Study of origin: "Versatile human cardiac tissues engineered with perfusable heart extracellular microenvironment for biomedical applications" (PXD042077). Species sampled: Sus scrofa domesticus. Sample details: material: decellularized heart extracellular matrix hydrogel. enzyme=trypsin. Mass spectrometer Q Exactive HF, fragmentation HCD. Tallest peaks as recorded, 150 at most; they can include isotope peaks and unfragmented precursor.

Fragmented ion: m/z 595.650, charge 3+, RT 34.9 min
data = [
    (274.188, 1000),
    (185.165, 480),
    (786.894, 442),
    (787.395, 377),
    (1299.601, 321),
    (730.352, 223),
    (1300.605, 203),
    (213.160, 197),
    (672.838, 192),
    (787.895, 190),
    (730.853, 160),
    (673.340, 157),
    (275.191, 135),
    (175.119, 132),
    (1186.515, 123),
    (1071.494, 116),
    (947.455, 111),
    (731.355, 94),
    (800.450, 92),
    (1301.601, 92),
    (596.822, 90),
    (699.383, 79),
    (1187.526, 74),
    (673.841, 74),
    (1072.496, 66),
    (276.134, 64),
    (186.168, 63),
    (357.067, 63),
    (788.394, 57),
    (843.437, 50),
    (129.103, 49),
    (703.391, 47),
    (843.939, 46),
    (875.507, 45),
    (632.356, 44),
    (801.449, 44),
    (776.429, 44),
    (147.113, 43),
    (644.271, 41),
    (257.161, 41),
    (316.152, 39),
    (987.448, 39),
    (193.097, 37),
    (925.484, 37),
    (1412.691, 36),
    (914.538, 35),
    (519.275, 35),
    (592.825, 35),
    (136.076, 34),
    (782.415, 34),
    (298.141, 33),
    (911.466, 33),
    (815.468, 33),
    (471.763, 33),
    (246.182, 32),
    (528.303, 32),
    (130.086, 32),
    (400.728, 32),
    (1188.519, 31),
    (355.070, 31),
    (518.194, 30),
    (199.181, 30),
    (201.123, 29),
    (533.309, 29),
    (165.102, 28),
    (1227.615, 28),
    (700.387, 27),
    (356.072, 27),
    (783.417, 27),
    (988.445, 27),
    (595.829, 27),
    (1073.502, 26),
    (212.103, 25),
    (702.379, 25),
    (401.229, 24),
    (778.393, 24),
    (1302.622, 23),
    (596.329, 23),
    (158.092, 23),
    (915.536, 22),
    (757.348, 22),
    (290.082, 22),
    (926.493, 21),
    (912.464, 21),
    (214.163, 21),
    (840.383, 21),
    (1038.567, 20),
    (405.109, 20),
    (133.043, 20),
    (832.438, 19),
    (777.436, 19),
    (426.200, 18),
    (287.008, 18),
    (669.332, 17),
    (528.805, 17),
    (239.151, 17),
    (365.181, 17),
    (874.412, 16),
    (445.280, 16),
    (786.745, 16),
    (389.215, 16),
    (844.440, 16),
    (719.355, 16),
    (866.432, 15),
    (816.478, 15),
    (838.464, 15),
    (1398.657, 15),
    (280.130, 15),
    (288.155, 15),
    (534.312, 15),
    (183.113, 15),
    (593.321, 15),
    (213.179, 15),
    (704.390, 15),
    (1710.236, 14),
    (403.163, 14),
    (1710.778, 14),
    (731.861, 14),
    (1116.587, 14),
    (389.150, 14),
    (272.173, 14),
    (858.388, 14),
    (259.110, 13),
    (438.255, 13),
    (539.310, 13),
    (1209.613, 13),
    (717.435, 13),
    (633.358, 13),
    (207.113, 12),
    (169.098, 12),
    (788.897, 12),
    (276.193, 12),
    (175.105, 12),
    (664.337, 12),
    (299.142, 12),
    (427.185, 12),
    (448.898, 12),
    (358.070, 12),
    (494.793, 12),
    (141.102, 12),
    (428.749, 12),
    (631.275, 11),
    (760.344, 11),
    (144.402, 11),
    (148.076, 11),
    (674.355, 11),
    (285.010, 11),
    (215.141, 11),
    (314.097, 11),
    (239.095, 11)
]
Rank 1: VILDC(cam)ELSRPNVDVR (prob. 0.99)
Chemical formula: C75H129N23O25S; Calculated monoisotopic mass: 1783.9251 Da; Backbone bonds with an ion: 9 of 14; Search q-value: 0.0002; Residues whose order the peaks leave open: V1-I2, L3-D4, S8-R9, P10-V12
Fragment matches: immonium C(cam) 133.043, y1-NH3 158.092, y1 175.119, int(LS-H2O) 183.113, a2 185.165, a2 isotope 186.168, int(LS) 201.123, int(PN) 212.103, b2 213.160, b2 isotope 214.163, y2-NH3 257.161, y2 274.188, y2 isotope 275.191, y2 2nd isotope 276.193, int(C(cam)E) 290.082, int(LDC(cam)) 389.150, y3 389.215, int(C(cam)EL) 403.163, int(DC(cam)E) 405.109, int(PNVD) 426.200, y8 2+ 471.763, int(LDC(cam)E) 518.194, y9 2+ 528.303, y9 2+ isotope 528.805, y10 2+ 592.825, y11 2+ 672.838, y11 2+ isotope 673.340, y11 2+ 2nd isotope 673.841, y6 699.383, y6 isotope 700.387, b6 730.352, b6 isotope 731.355, y13-NH3 2+ 778.393, y13 2+ 786.894, y13 2+ isotope 787.395, y13 2+ 2nd isotope 787.895, y13 2+ 3rd isotope 788.394, y7-NH3 838.464, b7 843.437, b7 isotope 844.440, y8-NH3 925.484, y8-NH3 isotope 926.493, y9-NH3 1038.567
Further peaks fit a co-eluting peptide: AGDREDITEPAIC(cam)ALR (3+), giving y4 519.275, y5 632.356, y6 703.391, b7 757.348, y7 800.450